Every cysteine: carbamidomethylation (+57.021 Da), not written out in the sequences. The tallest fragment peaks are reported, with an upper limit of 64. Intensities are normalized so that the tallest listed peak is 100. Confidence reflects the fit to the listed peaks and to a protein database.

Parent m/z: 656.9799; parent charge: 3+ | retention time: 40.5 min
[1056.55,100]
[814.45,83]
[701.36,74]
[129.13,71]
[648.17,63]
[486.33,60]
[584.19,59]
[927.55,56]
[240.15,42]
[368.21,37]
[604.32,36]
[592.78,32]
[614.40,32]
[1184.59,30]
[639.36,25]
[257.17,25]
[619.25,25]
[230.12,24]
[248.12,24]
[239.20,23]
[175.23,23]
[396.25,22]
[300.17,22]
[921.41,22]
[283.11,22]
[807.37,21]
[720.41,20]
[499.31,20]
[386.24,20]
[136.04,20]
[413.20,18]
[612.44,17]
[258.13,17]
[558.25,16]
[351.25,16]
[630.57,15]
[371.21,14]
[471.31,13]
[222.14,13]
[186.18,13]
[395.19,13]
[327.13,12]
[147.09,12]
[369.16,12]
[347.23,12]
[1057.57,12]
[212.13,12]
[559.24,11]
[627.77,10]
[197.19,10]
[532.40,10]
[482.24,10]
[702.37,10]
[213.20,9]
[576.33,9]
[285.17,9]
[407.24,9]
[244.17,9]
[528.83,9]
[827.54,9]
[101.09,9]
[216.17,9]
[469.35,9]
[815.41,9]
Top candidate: QGNIYAGDTQNSTSNAVTK
Estimated confidence: 99%
Not ruled out: n/a
Modifications: none; Elemental formula: C80H129N25O33; Monoisotopic mass: 1967.9185 Da; Mass error: -0.3 ppm; Explained intensity: 25%; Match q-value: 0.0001
Ion assignments: a1 (101.09) | y1-H2O (129.13) | immonium Y (136.04) | y1 (147.09) | b2 (186.18) | y2-H2O (230.12) | y2 (248.12) | b3-NH3 (283.11) | b3 (300.17) | y3 (347.23) | b4-H2O (395.19) | b4 (413.20) | y5 (532.40) | b5-H2O (558.25) | b5 (576.33) | y6 (619.25) | y7 (720.41) | y8 (807.37) | y9 (921.41)

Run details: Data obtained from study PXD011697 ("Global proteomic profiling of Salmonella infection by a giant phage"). The sample analysed here came from Salmonella phage SPN3US. Experimental condition: material: cells; medium: M9CA medium with glucose. The proteins had been digested by trypsin. Acquired on Orbitrap Fusion Lumos. Low-resolution MS/MS; allow 0.5 m/z on fragment masses.